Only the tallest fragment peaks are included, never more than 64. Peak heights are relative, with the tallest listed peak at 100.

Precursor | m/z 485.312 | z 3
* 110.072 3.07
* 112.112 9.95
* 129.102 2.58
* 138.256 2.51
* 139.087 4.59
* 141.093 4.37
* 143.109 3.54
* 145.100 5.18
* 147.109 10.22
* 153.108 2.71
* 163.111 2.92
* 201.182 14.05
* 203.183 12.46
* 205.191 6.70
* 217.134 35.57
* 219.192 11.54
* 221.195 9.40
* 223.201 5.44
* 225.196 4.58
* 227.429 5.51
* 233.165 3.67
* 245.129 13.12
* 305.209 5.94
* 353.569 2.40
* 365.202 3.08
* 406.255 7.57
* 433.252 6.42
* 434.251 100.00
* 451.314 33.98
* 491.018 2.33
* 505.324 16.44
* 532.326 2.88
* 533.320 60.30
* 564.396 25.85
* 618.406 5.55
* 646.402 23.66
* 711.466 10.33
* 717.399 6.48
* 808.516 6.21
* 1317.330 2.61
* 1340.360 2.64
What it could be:
1. [+304.2054]-EVIPFLK[+304.2054] [confident]
Mods: an iTRAQ 8-plex tag on the N-terminus and an iTRAQ 8-plex tag on K7
Calculated mass: 1452.9166 Da
Intensity explained: 59%
Cleavages seen: 6 of 6
Measured neutral mass: 1452.914 Da
Residues whose order the peaks leave open: none
Fragment assignments: 305.209 is intact tag, 406.255 is a(1), 434.251 is b(1), 451.314 is y(1), 505.324 is a(2), 533.320 is b(2), 564.396 is y(2), 618.406 is a(3), 646.402 is b(3), 711.466 is y(3), 808.516 is y(4)

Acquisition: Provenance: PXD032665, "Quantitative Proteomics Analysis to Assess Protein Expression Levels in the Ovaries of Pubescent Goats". Sample origin: Capra hircus. Sample conditions: strain: Anhui white goat; material: ovary; itraq mix: prepubertal and pubertal ovaries. Protease: trypsin. The instrument in this experiment was Q Exactive HF.